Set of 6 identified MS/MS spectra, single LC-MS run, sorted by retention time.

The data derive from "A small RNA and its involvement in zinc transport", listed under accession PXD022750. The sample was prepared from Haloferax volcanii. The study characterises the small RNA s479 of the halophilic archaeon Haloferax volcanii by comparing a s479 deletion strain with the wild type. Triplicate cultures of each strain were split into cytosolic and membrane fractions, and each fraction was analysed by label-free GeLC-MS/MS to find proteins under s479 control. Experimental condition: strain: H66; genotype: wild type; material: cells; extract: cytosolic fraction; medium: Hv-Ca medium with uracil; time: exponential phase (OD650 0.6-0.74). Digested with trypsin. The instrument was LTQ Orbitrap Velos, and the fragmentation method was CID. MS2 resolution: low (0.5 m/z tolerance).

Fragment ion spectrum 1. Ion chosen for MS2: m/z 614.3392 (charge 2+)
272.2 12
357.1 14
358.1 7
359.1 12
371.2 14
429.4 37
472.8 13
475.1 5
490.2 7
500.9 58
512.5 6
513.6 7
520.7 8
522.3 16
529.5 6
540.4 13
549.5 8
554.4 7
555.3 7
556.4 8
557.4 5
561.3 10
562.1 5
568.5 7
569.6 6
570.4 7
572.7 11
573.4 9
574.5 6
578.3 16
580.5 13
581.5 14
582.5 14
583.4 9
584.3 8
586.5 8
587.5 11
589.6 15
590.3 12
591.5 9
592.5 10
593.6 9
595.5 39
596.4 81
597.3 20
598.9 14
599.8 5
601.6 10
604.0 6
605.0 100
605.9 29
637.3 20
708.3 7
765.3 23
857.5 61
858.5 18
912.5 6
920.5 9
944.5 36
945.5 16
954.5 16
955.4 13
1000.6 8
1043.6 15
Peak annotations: 490.2 y4 | 561.3 y5 | 857.5 y8 | 429.4 y8++ | 944.5 y9 | 472.8 y9++ | 1043.6 y10 | 522.3 y10++ | 371.2 b4 | 596.4 b6 | 578.3 b6-H2O | 605.0 precursor-H2O++ | 597.3 b6 iso1 | 858.5 y8 iso1 | 945.5 y9 iso1
Candidate: IAVSPQAADISR [0.99]
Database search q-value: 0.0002
Protein: Triosephosphate isomerase (tpiA, A0A558GCR4)
Species: Haloferax volcanii
Measured neutral mass: 1226.664 Da

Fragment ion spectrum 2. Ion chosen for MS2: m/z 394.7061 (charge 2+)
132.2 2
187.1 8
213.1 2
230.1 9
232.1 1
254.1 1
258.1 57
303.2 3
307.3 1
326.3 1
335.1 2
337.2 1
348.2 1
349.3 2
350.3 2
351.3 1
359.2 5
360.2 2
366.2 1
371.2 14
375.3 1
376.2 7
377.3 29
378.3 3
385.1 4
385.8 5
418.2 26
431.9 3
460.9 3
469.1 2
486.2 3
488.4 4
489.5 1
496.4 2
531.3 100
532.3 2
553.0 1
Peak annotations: 303.2 y3 | 418.2 y4 | 531.3 y5 | 359.2 y6++ | 258.1 b2 | 371.2 b3 | 486.2 b4 | 230.1 a2 | 385.8 precursor-H2O++ | 532.3 y5 iso1
Candidate: AWLDAGR [0.99]
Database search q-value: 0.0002
Measured neutral mass: 787.398 Da

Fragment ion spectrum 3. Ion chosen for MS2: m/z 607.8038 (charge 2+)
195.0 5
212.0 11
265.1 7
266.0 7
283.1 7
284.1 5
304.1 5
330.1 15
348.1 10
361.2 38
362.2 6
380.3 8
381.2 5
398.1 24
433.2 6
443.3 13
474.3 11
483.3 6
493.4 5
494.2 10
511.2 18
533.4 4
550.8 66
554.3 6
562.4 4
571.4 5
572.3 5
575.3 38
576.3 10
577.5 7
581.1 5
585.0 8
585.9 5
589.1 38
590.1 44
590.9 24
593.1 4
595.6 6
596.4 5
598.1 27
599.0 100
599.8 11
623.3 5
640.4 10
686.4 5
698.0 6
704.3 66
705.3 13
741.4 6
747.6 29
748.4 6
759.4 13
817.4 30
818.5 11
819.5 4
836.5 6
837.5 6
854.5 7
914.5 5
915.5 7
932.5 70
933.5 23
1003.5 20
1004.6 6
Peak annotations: 304.1 y2 | 361.2 y3 | 474.3 y4 | 575.3 y5 | 704.3 y6 | 817.4 y7 | 932.5 y8 | 1003.5 y9 | 550.8 y10++ | 212.0 b2 | 283.1 b3 | 398.1 b4 | 511.2 b5 | 640.4 b6 | 741.4 b7 | 854.5 b8 | 914.5 y8-H2O | 915.5 y8-NH3 | 195.0 b2-NH3 | 265.1 b3-H2O | 266.0 b3-NH3 | 380.3 b4-H2O | 494.2 b5-NH3 | 623.3 b6-NH3 | 836.5 b8-H2O | 599.0 precursor-H2O++ | 362.2 y3 iso1 | 576.3 y5 iso1 | 705.3 y6 iso1 | 818.5 y7 iso1 | 933.5 y8 iso1 | 1004.6 y9 iso1
Candidate: NPADIETLGER [0.99]
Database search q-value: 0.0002
Measured neutral mass: 1213.593 Da

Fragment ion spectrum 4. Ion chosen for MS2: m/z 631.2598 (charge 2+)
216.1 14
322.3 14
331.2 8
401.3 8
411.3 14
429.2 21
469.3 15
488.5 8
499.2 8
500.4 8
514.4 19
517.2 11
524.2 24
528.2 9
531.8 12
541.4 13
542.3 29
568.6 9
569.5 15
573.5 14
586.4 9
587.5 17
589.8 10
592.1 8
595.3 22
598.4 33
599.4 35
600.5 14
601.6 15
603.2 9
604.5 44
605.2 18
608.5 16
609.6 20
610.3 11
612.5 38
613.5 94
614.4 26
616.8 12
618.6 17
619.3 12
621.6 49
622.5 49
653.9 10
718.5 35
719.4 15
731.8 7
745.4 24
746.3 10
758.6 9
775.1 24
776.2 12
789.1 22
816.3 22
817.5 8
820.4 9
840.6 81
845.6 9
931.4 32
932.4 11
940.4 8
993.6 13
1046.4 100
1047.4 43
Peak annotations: 322.3 y2 | 469.3 y3 | 598.4 y4 | 745.4 y5 | 816.3 y6 | 931.4 y7 | 1046.4 y8 | 216.1 b2 | 331.2 b3 | 517.2 b5 | 940.4 b8 | 429.2 b4-NH3 | 499.2 b5-H2O | 622.5 precursor-H2O++ | 746.3 y5 iso1 | 817.5 y6 iso1 | 932.4 y7 iso1 | 1047.4 y8 iso1
Candidate: SQDDAM(ox)EFFR [0.99]
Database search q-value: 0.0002
Measured neutral mass: 1260.505 Da

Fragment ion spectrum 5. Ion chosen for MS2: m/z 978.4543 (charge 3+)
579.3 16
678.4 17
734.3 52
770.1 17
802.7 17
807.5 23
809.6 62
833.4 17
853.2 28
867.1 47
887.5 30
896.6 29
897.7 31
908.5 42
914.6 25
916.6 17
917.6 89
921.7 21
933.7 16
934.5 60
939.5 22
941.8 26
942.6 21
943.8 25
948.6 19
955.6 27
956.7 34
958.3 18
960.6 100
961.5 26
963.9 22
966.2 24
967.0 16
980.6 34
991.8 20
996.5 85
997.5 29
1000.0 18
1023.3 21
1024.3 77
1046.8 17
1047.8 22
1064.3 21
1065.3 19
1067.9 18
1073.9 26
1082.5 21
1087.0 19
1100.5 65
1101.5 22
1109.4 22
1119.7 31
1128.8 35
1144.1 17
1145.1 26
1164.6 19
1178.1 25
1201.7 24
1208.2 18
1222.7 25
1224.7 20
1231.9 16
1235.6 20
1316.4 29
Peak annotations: 908.5 y7 | 1164.6 y9 | 809.6 y13++ | 867.1 y14++ | 917.6 y15++ | 1024.3 y17++ | 1073.9 y18++ | 887.5 b8 | 1100.5 b10 | 1087.0 b19++ | 1082.5 b10-H2O | 1101.5 b10 iso1
Candidate: ETEIDAEVNVTDPDQLQQFLDQEEK [0.90]
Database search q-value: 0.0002
Protein: Thermosome subunit 1 (cct1, O30561)
Species: Haloferax volcanii
Measured neutral mass: 2932.341 Da

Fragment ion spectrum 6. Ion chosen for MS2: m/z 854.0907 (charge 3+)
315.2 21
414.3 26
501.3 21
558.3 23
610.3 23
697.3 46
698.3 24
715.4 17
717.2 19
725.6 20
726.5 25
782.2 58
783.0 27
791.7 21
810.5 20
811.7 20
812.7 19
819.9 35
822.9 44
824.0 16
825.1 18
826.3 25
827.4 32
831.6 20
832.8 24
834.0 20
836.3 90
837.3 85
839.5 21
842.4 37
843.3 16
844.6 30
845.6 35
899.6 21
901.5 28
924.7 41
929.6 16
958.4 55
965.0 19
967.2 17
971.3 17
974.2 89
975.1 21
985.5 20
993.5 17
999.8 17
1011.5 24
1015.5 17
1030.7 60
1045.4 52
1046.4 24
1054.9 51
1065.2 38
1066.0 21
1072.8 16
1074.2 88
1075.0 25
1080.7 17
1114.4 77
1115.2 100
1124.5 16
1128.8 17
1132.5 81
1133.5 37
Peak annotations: 315.2 y3 | 414.3 y4 | 501.3 y5 | 842.4 y8 | 899.6 y9 | 985.5 b8 | 782.2 b13++ | 831.6 b14++ | 924.7 b16++ | 974.2 b17++ | 1030.7 b18++ | 1074.2 b19++ | 965.0 b17-H2O++ | 1065.2 b19-H2O++ | 843.3 y8 iso1
Candidate: EIYDM(ox)FGLGEYVEVGEVLSVPAK [0.90]
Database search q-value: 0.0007
Measured neutral mass: 2559.250 Da